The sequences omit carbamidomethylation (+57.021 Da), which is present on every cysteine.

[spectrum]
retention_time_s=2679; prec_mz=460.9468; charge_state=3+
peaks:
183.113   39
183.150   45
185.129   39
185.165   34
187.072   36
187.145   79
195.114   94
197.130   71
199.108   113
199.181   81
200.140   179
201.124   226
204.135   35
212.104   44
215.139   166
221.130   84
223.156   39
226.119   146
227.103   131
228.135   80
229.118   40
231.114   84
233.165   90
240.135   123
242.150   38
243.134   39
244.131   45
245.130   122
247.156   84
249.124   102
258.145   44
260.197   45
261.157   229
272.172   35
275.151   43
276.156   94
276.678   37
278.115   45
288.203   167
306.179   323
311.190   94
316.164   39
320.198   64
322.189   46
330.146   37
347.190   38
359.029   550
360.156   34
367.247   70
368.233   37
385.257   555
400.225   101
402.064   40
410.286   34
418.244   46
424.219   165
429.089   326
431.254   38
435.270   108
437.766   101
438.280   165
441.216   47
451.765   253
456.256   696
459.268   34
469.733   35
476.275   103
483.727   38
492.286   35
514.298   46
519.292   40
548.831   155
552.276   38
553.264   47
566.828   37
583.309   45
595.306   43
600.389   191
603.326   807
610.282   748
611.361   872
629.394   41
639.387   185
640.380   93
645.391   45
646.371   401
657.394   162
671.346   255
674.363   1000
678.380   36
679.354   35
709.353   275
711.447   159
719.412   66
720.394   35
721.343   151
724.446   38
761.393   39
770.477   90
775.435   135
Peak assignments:
| m/z | ion |
|---|---|
| 288.20 | y2 +LR |
| 385.26 | y3 +P |
| 514.30 | y4 +E |
| 611.36 | y5 +P |
| 306.18 | y5 2+ |
| 724.45 | y6 +L |
| 418.24 | y11 3+ |
| 657.39 | b6 |
| 770.48 | b7 +L |
| 367.25 | y3-H2O |
| 368.23 | y3-NH3 |
| 276.68 | b5-H2O 2+ |
| 639.39 | b6-H2O |
| 320.20 | b6-H2O 2+ |
Best candidate: KVLQTSLPEPLR - fairly confident, 90%
PTMs: none
Error: +3.6 ppm
Matched intensity: 19%
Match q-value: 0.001
Protein match: Disintegrin and metalloproteinase domain-containing protein 15 (ADAM15, Q13444)
Location: 59-70
Neutral mass: 1379.819 Da
Order not fixed by the main ion series: V2-S6, L11-R12
Probable second peptide in the scan: RALDFAVGEYNK, 3+, precursor 461.57. Ions: y2 261.16, y3 424.22, b4 456.26, y4 553.26, b5 603.33, y5 610.28, b6 674.36, y6 709.35

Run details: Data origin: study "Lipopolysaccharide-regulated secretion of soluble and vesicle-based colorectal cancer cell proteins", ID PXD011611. This one is from Homo sapiens. Recorded for this sample: health: colorectal cancer. The enzyme used for digestion was trypsin. Which instrument and fragmentation? Q Exactive and HCD.